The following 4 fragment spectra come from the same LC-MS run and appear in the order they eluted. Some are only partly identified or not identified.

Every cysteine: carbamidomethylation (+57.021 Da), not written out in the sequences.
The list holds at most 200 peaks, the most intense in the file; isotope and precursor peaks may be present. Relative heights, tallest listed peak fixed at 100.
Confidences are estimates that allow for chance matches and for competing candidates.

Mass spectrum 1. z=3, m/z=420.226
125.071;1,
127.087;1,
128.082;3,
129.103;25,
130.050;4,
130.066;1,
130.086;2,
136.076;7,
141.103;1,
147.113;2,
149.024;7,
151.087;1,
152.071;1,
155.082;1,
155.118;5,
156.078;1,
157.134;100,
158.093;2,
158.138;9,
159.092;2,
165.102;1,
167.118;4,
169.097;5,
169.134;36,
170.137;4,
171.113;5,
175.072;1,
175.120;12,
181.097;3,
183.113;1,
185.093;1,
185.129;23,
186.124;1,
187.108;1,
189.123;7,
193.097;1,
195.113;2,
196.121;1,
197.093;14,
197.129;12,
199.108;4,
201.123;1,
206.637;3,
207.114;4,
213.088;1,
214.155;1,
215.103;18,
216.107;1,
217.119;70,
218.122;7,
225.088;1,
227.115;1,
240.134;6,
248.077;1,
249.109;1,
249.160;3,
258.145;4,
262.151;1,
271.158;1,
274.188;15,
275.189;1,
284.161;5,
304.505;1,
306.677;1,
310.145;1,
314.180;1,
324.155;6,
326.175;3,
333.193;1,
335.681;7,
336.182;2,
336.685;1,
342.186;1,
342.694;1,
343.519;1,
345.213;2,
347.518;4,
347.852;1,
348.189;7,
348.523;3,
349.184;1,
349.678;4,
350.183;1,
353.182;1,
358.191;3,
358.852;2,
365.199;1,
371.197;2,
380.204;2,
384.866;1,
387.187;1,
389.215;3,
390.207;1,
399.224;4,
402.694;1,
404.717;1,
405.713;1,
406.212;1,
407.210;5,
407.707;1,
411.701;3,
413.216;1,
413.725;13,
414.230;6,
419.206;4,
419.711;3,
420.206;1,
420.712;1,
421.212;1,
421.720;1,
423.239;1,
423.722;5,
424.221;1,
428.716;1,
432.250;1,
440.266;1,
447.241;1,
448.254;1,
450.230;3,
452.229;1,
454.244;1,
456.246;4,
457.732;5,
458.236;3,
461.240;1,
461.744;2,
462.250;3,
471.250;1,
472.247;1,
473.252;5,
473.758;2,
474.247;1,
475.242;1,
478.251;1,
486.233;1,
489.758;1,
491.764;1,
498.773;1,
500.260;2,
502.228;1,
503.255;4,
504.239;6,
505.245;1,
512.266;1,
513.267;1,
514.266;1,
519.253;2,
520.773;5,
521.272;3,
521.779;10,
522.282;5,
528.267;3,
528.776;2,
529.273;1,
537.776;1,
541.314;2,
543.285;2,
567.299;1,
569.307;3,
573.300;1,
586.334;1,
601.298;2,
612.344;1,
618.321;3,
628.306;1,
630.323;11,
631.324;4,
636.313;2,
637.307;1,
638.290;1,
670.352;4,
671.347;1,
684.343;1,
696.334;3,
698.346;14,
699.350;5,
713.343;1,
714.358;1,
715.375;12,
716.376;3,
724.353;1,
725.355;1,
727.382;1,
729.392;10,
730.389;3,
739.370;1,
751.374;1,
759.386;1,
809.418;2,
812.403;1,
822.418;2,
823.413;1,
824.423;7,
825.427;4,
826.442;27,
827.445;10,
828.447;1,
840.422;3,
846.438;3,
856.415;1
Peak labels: 147.113 y(1) +K, 310.145 y(2) +M[+31.9898], 473.252 y(8)^2+, 537.776 y(9)^2+ +E, 358.852 y(9)^3+, 185.129 b(2) +AI, 541.314 b(5) +EAR, 271.158 b(5)^2+, 129.103 y(1)-H2O, 130.086 y(1)-NH3, 528.776 y(9)-H2O^2+, 167.118 b(2)-H2O, 262.151 b(5)-H2O^2+, 157.134 a(2), 158.138 a(2) iso1, 473.758 y(8)^2+ iso1, 529.273 y(9)-H2O^2+ iso1
Best candidate: AIEARHASLM[+31.9898]K
Certainty: 30%
Precursor neutral mass: 1257.656 Da

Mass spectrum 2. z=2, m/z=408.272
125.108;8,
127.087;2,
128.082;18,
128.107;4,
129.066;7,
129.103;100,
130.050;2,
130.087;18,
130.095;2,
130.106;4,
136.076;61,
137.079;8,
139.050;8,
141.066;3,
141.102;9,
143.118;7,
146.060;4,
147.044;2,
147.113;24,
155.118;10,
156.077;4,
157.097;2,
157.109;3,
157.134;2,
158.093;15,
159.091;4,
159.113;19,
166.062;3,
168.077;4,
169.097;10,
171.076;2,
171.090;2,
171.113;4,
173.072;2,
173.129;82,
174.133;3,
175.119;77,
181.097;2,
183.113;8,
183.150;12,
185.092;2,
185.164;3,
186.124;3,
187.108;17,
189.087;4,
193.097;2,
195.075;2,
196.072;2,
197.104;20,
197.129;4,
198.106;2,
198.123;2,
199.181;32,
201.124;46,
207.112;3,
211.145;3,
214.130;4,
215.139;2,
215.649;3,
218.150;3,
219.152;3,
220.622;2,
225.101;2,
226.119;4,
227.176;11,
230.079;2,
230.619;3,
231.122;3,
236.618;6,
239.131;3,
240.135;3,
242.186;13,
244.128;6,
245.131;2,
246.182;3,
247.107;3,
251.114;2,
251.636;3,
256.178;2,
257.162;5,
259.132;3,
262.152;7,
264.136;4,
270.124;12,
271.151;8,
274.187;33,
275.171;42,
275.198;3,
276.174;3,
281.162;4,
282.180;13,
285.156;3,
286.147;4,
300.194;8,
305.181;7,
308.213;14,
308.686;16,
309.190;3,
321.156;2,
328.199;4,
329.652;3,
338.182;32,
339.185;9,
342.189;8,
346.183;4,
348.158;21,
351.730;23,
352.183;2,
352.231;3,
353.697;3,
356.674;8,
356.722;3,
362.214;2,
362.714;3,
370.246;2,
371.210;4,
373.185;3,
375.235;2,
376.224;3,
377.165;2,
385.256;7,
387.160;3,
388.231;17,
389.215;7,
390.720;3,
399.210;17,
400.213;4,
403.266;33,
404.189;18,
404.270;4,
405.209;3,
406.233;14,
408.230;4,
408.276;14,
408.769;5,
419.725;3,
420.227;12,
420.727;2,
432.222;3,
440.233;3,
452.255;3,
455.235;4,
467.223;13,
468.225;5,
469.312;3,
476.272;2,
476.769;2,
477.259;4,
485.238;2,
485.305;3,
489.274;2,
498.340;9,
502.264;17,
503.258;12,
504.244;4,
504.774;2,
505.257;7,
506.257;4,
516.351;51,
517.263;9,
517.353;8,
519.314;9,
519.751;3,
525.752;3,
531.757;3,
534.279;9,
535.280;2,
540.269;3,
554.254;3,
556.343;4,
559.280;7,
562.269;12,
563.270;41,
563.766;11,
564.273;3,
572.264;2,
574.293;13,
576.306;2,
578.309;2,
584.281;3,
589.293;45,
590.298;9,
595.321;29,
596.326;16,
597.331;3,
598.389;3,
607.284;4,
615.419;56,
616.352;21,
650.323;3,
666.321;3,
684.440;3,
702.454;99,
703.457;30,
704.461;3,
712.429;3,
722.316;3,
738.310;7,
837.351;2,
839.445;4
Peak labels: 147.113 y(1) +K, 218.150 y(2) +A, 275.171 y(3) +G, 403.266 y(4) +K, 516.351 y(5) +L, 615.419 y(6) +V, 308.213 y(6)^2+, 702.454 y(7) +S, 351.730 y(7)^2+, 201.124 b(2) +LS, 300.194 b(3) +V, 598.389 b(6) +LKG, 129.103 y(1)-H2O, 130.087 y(1)-NH3, 257.162 y(3)-H2O, 385.256 y(4)-H2O, 684.440 y(7)-H2O, 183.113 b(2)-H2O, 282.180 b(3)-H2O, 173.129 a(2), 370.246 LKGA internal, 174.133 a(2) iso1, 276.174 y(3) iso1, 352.231 y(7)^2+ iso1, 404.270 y(4) iso1, 517.353 y(5) iso1, 703.457 y(7) iso1, 704.461 y(7) iso2
Best candidate: LSVLKGAK
Certainty: 99%
Calculated monoisotopic mass: 814.5276 Da
Backbone bonds with an ion: 7 of 7
Protein: Lens fiber major intrinsic protein (MIP, P30301)
Location: 234-241
Precursor neutral mass: 814.529 Da

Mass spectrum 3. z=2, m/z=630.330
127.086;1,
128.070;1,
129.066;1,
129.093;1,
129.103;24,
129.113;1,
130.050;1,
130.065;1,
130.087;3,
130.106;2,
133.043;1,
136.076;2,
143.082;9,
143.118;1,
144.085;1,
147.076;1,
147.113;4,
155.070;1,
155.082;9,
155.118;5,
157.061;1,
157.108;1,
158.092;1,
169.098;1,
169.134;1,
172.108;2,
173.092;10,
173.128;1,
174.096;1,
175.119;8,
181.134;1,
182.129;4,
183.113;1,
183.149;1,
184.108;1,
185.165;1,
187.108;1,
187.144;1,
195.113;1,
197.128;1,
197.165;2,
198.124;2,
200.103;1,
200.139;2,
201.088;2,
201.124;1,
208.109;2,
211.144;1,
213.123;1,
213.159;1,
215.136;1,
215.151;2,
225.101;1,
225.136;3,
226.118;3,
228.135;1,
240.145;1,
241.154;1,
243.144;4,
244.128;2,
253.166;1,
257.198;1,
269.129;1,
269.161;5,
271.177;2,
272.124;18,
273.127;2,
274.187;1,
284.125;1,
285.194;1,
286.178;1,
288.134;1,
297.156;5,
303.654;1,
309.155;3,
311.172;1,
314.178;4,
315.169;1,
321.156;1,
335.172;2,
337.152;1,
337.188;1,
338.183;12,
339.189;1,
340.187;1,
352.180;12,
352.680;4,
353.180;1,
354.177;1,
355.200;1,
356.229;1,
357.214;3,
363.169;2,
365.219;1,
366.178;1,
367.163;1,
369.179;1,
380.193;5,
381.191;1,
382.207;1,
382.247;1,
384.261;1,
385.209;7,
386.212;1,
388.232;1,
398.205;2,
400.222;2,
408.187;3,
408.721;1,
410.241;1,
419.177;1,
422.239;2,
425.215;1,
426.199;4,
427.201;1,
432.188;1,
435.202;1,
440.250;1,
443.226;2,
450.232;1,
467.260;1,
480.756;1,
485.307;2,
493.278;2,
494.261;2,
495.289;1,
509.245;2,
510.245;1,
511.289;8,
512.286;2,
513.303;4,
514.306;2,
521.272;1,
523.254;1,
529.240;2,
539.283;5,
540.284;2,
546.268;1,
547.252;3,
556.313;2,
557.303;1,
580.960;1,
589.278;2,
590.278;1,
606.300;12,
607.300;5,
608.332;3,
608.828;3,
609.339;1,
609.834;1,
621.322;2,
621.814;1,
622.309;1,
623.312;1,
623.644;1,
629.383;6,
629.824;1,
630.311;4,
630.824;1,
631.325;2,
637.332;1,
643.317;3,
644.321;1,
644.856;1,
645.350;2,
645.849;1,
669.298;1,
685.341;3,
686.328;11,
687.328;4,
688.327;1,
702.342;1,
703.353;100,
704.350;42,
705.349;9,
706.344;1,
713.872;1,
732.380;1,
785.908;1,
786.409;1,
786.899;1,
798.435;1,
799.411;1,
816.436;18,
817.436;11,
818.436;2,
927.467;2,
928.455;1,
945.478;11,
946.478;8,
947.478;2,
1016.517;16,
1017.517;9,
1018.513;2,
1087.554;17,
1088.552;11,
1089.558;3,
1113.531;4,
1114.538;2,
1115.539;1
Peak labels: nothing assigned
Best candidate: no reliable match
Precursor neutral mass: 1258.645 Da

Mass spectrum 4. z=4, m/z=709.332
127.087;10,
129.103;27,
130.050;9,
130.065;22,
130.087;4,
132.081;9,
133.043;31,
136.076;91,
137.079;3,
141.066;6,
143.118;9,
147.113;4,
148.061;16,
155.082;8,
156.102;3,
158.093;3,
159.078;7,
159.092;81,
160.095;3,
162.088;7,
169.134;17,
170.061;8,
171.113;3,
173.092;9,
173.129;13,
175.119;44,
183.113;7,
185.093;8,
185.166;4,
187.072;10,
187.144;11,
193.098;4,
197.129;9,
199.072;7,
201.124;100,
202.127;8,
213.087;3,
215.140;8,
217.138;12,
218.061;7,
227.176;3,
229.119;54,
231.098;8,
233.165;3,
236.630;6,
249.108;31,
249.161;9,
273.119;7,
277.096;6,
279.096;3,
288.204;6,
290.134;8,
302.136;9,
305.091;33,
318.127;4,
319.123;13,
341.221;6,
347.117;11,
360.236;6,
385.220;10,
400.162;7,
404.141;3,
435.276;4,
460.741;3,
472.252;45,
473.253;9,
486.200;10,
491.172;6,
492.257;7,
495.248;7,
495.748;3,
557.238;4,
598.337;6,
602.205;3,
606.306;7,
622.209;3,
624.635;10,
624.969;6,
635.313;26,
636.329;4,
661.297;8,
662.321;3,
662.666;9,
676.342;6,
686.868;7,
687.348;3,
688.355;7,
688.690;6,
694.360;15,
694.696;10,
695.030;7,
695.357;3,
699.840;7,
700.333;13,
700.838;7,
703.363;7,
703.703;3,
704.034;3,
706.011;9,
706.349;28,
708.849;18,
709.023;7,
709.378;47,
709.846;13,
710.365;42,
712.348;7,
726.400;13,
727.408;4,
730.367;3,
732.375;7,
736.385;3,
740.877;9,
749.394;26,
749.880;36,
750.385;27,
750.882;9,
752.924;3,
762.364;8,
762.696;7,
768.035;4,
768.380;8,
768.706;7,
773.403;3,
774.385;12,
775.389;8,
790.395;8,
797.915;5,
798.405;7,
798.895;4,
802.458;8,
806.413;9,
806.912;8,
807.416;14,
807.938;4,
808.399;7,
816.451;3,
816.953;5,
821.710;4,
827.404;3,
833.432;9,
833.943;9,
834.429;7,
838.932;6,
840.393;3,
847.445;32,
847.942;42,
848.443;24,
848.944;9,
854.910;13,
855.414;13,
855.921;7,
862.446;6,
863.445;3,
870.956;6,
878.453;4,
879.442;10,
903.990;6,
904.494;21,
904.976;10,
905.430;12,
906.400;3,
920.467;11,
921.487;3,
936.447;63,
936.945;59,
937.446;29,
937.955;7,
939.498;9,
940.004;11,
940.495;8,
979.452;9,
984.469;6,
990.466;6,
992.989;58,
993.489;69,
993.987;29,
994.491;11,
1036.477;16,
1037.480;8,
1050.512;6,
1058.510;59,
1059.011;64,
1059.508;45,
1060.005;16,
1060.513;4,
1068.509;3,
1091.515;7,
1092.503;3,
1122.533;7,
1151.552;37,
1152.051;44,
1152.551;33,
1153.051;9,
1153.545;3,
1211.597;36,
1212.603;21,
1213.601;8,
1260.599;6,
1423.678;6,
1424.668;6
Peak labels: 175.119 y(1) +R, 288.204 y(2) +L, 435.276 y(3) +F, 598.337 y(4) +Y, 726.400 y(5) +Q, 920.467 y(7) +GH, 460.741 y(7)^2+, 1211.597 y(9) +YQ, 606.306 y(9)^2+, 1423.678 y(11) +PN[+0.9840], 712.348 y(11)^2+, 790.395 y(12)^2+ +R, 854.910 y(13)^2+ +E, 936.447 y(14)^2+ +Y, 624.635 y(14)^3+, 992.989 y(15)^2+ +I, 1058.510 y(16)^2+ +M, 706.011 y(16)^3+, 1151.552 y(17)^2+ +W, 768.035 y(17)^3+, 840.393 y(19)^3+ +GC, 229.119 b(2) +VE, 158.093 y(1)-NH3, 984.469 y(15)-NH3^2+, 201.124 a(2), 185.093 PN[+0.9840]-CO internal, 213.087 PN[+0.9840] internal, 218.061 GC internal, 279.096 N[+0.9840]Y internal, 290.134 WM-CO internal, 305.091 SGC internal, 318.127 WM internal, 319.123 CW-CO internal, 347.117 CW internal, 404.141 GCW internal, 491.172 SGCW internal, 133.043 immonium C(cam), 136.076 immonium Y, 159.092 immonium W, 137.079 immonium Y iso1, 160.095 immonium W iso1, 202.127 a(2) iso1, 624.969 y(14)^3+ iso1, 727.408 y(5) iso1, 855.414 y(13)^2+ iso1, 855.921 y(13)^2+ iso2, 936.945 y(14)^2+ iso1, 937.446 y(14)^2+ iso2, 937.955 y(14)^2+ iso3, 993.489 y(15)^2+ iso1, 993.987 y(15)^2+ iso2, 994.491 y(15)^2+ iso3, 1059.011 y(16)^2+ iso1, 1059.508 y(16)^2+ iso2, 1060.005 y(16)^2+ iso3, 1152.051 y(17)^2+ iso1, 1152.551 y(17)^2+ iso2, 1153.051 y(17)^2+ iso3, 1212.603 y(9) iso1, 1213.601 y(9) iso2
Best candidate: VESGCWMIYERPN[+0.9840]YQGHQYFLR
Certainty: 98%
Calculated monoisotopic mass: 2833.2741 Da
Backbone bonds with an ion: 16 of 21
Protein: Gamma-crystallin B (CRYGB, P07316)
Location: 38-59
Precursor neutral mass: 2833.299 Da

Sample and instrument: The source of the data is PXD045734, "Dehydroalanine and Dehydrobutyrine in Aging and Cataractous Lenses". Source species: Homo sapiens. Recorded for this sample: material: lens fiber cells; extract: urea-insoluble fraction; lens region: cortex. Cleavage enzyme: trypsin. Which instrument and fragmentation? Q Exactive and HCD.